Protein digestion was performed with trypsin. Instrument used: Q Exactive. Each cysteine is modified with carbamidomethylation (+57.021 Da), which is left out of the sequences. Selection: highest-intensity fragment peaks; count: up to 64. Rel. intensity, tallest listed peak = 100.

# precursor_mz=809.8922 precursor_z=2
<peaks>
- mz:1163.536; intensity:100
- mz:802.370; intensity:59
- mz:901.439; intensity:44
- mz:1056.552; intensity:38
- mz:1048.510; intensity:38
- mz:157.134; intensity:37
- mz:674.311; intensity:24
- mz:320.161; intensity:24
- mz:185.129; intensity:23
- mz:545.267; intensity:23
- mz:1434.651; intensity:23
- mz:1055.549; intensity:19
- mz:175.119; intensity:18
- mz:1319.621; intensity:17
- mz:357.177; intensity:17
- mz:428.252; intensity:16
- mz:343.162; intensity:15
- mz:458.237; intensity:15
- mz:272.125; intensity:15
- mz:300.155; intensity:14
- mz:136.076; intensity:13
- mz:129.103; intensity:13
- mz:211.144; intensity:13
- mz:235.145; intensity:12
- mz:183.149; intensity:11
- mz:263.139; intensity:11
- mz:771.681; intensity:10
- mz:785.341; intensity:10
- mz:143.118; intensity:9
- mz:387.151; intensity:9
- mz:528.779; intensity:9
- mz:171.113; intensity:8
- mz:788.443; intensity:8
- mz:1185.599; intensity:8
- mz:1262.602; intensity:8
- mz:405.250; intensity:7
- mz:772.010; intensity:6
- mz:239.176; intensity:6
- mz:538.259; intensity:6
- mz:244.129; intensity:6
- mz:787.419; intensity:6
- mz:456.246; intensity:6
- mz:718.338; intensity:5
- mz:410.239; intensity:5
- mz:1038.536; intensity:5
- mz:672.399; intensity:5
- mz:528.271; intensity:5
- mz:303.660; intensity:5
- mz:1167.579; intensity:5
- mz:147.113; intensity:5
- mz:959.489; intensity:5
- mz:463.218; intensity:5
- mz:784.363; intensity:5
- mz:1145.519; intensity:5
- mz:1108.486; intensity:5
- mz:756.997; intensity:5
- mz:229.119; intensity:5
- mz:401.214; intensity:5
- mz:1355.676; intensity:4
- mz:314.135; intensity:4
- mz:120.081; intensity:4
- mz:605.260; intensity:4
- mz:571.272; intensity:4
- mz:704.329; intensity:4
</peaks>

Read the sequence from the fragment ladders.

The 2+ precursor ion, m/z 809.8922, has neutral mass 1617.770 Da.

The y ions, taken from the C-terminus, build up from water plus a proton (19.018):
y1 175.119: +156.101 = R
y3 401.214: +226.095 = a mass that would fit E + P
y4 458.237: +57.023 = G
y5 545.267: +87.030 = S
y6 674.311: +129.044 = E
y7 802.370: +128.059 = Q
y8 901.439: +99.069 = V
y9 1048.510: +147.071 = F
y10 1163.536: +115.026 = D
y11 1262.602: +99.066 = V
y12 1319.621: +57.019 = G
y13 1434.651: +115.030 = D
Final y -> MH+: 184.13 = a mass that would fit A + L/I

b fragments, read from the N-terminus, starting with one proton (1.007):
b2 185.129: +184.122 = a mass that would fit A + L/I
b3 300.155: +115.026 = D
b4 357.177: +57.022 = G
b5 456.246: +99.069 = V
b6 571.272: +115.026 = D
b7 718.338: +147.066 = F

What the steps support is [184.122]DGVDFVQESG[226.095]R; they leave the rest open.

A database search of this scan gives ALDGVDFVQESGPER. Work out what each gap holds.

184.122 = AL (calculated 184.121)
226.095 = PE (calculated 226.095)
Calculated mass 1617.763 Da; observed 1617.770 Da.

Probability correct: 0.99
Peak assignments:
1163.536 y10+
802.370 y7+
901.439 y8+
1048.510 y9+
157.134 a2+
674.311 y6+
185.129 b2+
545.267 y5+
1434.651 y13+
175.119 y1+
1319.621 y12+
357.177 b4+
428.252 a5+
458.237 y4+
272.125 internal DGV
300.155 b3+
785.341 y7-NH3+
387.151 internal DGVD
1262.602 y11+
456.246 b5+
718.338 b7+
784.363 y7-H2O+
1145.519 y10-H2O+
229.119 internal LD
401.214 y3+
120.081 imm(F)
571.272 b6+